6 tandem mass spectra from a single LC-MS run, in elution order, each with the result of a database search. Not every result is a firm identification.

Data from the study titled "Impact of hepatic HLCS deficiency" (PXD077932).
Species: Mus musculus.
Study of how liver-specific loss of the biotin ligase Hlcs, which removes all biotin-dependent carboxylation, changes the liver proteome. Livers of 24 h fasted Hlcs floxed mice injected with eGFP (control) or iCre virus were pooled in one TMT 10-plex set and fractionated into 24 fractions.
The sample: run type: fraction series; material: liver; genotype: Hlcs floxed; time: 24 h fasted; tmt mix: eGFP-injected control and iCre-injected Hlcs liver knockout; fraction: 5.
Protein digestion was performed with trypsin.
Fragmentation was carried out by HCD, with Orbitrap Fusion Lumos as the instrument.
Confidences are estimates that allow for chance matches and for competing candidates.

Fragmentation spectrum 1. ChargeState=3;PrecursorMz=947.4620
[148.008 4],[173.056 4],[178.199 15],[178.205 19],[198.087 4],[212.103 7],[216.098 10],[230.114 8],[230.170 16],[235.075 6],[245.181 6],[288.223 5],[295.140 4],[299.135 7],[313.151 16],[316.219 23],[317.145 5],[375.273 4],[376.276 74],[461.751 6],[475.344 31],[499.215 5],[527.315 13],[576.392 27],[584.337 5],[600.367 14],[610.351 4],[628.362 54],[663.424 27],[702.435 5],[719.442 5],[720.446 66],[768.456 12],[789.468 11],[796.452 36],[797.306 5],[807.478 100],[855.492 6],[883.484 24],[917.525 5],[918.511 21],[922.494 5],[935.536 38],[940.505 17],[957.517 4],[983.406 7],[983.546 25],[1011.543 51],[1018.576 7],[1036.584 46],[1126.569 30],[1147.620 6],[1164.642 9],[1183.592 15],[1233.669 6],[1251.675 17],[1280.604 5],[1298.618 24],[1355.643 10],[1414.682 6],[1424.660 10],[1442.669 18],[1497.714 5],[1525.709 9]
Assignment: (tmt)-AP(ox)NTPASGANGDGSM(ox)SQTQSGSTVK(tmt)
Posterior probability: 35%
Could also be: (tmt)-APNTP(ox)ASGANGDGSM(ox)SQTQSGSTVK(tmt) (35%)
Precursor neutral mass: 2839.364 Da
Labelled peaks (best match):
376.276,y1+ +K(tmt)
475.344,y2+ +V
576.392,y3+ +T
663.424,y4+ +S
720.446,y5+ +G
807.478,y6+ +S
935.536,y7+ +Q
1036.584,y8+ +T
1164.642,y9+ +Q
1251.675,y10+ +S
1126.569,b10+
1183.592,b11+ +G
1298.618,b12+ +D
1355.643,b13+ +G
1442.669,b14+ +S
702.435,y5-H2O+
789.468,y6-H2O+
917.525,y7-H2O+
918.511,y7-NH3+
1018.576,y8-H2O+
1147.620,y9-NH3+
1233.669,y10-H2O+
1280.604,b12-H2O+
1424.660,b14-H2O+
1525.709,b15-CH4SO+
1414.682,a14+
173.056,internal-GD
198.087,internal-NT-H2O
212.103,internal-QT-H2O
216.098,internal-NT
230.114,internal-QT
235.075,internal-SM(ox)
295.140,internal-NTP-H2O
299.135,internal-SQT-H2O
313.151,internal-NTP
317.145,internal-SQT
230.170,tag ion

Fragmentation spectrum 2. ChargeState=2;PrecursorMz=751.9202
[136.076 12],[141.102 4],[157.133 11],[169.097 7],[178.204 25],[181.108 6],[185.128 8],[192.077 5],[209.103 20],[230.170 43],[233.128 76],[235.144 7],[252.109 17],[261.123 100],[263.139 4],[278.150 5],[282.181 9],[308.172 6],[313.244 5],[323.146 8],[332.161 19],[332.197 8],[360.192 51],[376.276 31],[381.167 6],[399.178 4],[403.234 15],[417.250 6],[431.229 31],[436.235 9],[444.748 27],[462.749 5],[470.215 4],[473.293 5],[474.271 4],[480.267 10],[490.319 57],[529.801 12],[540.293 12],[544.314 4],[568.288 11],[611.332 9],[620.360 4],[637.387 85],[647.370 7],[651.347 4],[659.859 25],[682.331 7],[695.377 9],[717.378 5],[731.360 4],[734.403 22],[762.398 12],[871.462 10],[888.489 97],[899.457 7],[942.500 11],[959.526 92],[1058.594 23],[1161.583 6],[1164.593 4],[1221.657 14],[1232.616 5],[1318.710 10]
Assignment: IAPYVAHNFNK(tmt)
Posterior probability: 99%
PTMs: a TMT 6/10/11-plex tag on K11 | Error: +0.9 ppm | Share of listed intensity explained: 88% | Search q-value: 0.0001 | Precursor neutral mass: 1501.826 Da | Residues the ladder does not order: H7-N8
Labelled peaks:
376.276,y1+ +K(tmt)
490.319,y2+ +N
637.387,y3+ +F
888.489,y5+ +HN
444.748,y5++
959.526,y6+ +A
480.267,y6++
1058.594,y7+ +V
529.801,y7++
1221.657,y8+ +Y
611.332,y8++
1318.710,y9+ +P
659.859,y9++
695.377,y10++ +A
185.128,b2+ +IA
282.181,b3+ +P
544.314,b5+ +YV
473.293,y2-NH3+
620.360,y3-NH3+
871.462,y5-NH3+
436.235,y5-NH3++
942.500,y6-NH3+
651.347,y9-NH3++
734.403,b7-H2O+
157.133,a2+
141.102,internal-AP-CO
169.097,internal-AP
181.108,internal-AH-CO
209.103,internal-AH
233.128,internal-PY-CO
235.144,internal-YV-CO
252.109,internal-HN
261.123,internal-PY
263.139,internal-YV
308.172,internal-VAH
323.146,internal-AHN
332.161,internal-APY
360.192,internal-PYV
399.178,internal-HNF
431.229,internal-APYV
470.215,internal-AHNF
568.288,internal-PYVAH
682.331,internal-PYVAHN
136.076,immonium Y
230.170,tag ion

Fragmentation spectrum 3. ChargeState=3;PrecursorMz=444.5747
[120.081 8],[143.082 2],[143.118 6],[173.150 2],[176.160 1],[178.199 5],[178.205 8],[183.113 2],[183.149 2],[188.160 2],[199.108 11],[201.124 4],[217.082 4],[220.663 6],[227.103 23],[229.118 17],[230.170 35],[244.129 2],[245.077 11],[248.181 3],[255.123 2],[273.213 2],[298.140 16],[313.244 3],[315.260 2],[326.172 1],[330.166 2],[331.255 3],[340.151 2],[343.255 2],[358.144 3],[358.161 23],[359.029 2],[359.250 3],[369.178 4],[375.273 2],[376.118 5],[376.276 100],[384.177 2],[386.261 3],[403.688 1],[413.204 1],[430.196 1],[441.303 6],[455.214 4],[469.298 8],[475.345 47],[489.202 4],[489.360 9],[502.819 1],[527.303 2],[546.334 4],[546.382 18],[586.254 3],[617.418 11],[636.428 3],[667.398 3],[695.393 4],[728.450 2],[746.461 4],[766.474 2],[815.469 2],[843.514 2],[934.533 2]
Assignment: IDEMPEAAVK(tmt)
Posterior probability: 99%
PTMs: a TMT 6/10/11-plex tag on K10 | Error: +1.3 ppm | Share of listed intensity explained: 75% | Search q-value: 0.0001 | Protein: Hepatoma-derived growth factor (Hdgf, P51859) | Precursor neutral mass: 1330.702 Da | Residues the ladder does not order: I1-D2
Labelled peaks:
376.276,y1+ +K(tmt)
475.345,y2+ +V
546.382,y3+ +A
617.418,y4+ +A
746.461,y5+ +E
843.514,y6+ +P
229.118,b2+ +ID
358.161,b3+ +E
489.202,b4+ +M
586.254,b5+ +P
359.250,y1-NH3+
728.450,y5-H2O+
340.151,b3-H2O+
201.124,a2+
330.166,a3+
143.082,internal-AA
199.108,internal-PE-CO
217.082,internal-DE-CO
227.103,internal-PE
245.077,internal-DE
298.140,internal-PEA
358.144,internal-EMP
369.178,internal-PEAA
376.118,internal-DEM
230.170,tag ion

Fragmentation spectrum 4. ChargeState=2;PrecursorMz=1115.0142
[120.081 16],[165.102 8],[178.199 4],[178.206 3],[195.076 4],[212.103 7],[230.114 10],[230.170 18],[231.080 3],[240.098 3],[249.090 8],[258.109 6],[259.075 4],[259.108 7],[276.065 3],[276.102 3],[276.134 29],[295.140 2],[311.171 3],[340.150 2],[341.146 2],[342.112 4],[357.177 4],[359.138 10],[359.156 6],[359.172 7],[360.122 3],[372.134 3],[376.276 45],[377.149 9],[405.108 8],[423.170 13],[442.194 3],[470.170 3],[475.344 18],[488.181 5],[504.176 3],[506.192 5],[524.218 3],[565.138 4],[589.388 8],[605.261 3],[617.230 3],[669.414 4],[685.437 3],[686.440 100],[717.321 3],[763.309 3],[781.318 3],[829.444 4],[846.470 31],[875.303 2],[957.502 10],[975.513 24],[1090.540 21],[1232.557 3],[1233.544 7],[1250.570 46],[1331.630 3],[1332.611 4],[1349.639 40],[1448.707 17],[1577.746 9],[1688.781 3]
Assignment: FQM(ox)TQEVVC(cam)DEC(cam)PNVK(tmt)
Posterior probability: 99%
PTMs: oxidation on M3, carbamidomethylation on C9, carbamidomethylation on C12 and a TMT 6/10/11-plex tag on K16 | Error: +1.1 ppm | Share of listed intensity explained: 91% | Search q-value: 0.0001 | Protein: DnaJ homolog subfamily B member 11 (Dnajb11, Q99KV1) | Precursor neutral mass: 2228.014 Da | Residues the ladder does not order: F1-Q2
Labelled peaks:
376.276,y1+ +K(tmt)
475.344,y2+ +V
589.388,y3+ +N
686.440,y4+ +P
846.470,y5+ +C(cam)
975.513,y6+ +E
1090.540,y7+ +D
1250.570,y8+ +C(cam)
1349.639,y9+ +V
1448.707,y10+ +V
1577.746,y11+ +E
276.134,b2+ +FQ
423.170,b3+ +M(ox)
524.218,b4+ +T
781.318,b6+ +QE
669.414,y4-NH3+
829.444,y5-NH3+
957.502,y6-H2O+
1232.557,y8-H2O+
1233.544,y8-NH3+
1331.630,y9-H2O+
1332.611,y9-NH3+
1688.781,y12-NH3+
259.108,b2-NH3+
359.172,b3-CH4SO+
717.321,b6-CH4SO+
763.309,b6-H2O+
212.103,internal-PN
230.114,internal-TQ
231.080,internal-M(ox)T-H2O
240.098,internal-QE-H2O
249.090,internal-M(ox)T
258.109,internal-QE
276.065,internal-C(cam)D
276.102,internal-QM(ox)
311.171,internal-PNV
341.146,internal-TQE-H2O
357.177,internal-QEV
359.138,internal-QM(ox)T-H2O
359.156,internal-TQE
372.134,internal-C(cam)PN
377.149,internal-QM(ox)T
405.108,internal-C(cam)DE
504.176,internal-VC(cam)DE
506.192,internal-M(ox)TQE
565.138,internal-C(cam)DEC(cam)
120.081,immonium F
230.170,tag ion

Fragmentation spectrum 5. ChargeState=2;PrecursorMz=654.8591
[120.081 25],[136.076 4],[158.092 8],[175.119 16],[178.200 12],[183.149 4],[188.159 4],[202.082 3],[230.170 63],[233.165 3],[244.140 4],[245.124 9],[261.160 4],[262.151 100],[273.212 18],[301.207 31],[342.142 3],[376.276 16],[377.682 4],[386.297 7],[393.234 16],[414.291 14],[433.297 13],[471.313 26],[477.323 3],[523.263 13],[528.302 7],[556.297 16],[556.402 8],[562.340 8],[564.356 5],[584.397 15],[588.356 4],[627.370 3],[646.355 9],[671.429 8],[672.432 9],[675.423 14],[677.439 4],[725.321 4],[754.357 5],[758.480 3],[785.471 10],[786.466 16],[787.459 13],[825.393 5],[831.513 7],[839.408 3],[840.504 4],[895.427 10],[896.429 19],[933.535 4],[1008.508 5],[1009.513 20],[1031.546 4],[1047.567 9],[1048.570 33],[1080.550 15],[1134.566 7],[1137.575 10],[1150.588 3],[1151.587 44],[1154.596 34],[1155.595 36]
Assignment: (tmt)-ALGLSNFN(deam)SR
Posterior probability: 70%
Could also be: (tmt)-ALGLSN(deam)FNSR (30%)
Protein: Aldo-keto reductase family 1 member A1 (Akr1a1, Q9JII6) | Precursor neutral mass: 1307.704 Da
Labelled peaks (best match):
175.119,y1+ +R
262.151,y2+ +S
725.321,y6+
895.427,y8+ +GL
1008.508,y9+ +L
301.207,b1+ +(tmt)-A
414.291,b2+ +L
471.313,b3+ +G
584.397,b4+ +L
671.429,b5+ +S
785.471,b6+ +N
1047.567,b8+ +FN(deam)
158.092,y1-NH3+
244.140,y2-H2O+
245.124,y2-NH3+
273.212,a1+
386.297,a2+
556.402,a4+
120.081,immonium F
230.170,tag ion

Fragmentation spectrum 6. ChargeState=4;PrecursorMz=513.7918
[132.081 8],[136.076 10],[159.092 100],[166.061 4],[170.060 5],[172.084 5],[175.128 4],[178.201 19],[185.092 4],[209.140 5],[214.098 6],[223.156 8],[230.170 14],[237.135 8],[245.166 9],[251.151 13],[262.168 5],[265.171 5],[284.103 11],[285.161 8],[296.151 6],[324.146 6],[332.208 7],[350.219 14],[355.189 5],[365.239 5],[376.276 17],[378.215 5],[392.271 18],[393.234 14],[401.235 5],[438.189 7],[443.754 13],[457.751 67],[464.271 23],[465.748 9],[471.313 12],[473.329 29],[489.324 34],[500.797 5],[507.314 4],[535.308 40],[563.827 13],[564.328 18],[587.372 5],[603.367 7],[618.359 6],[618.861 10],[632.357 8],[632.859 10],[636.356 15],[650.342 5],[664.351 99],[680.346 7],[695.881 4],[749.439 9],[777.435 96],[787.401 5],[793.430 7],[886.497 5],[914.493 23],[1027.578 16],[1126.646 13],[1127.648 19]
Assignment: (tmt)-YAAELHLVHWNP(ox)K(tmt)
Posterior probability: 70%
Precursor neutral mass: 2051.138 Da
Labelled peaks:
376.276,y1+ +K(tmt)
489.324,y2+ +P(ox)
245.166,y2++
603.367,y3+ +N
393.234,b1+ +(tmt)-Y
464.271,b2+ +A
535.308,b3+ +A
664.351,b4+ +E
777.435,b5+ +L
914.493,b6+ +H
457.751,b6++
1027.578,b7+ +L
1126.646,b8+ +V
563.827,b8++
632.357,b9++ +H
471.313,y2-H2O+
365.239,a1+
507.314,a3+
636.356,a4+
749.439,a5+
886.497,a6+
209.140,internal-VH-CO
223.156,internal-LH-CO
237.135,internal-VH
251.151,internal-LH
296.151,internal-HW-CO
324.146,internal-HW
350.219,internal-HLV
438.189,internal-HWN
136.076,immonium Y
159.092,immonium W
230.170,tag ion
632.859,b9++ 13C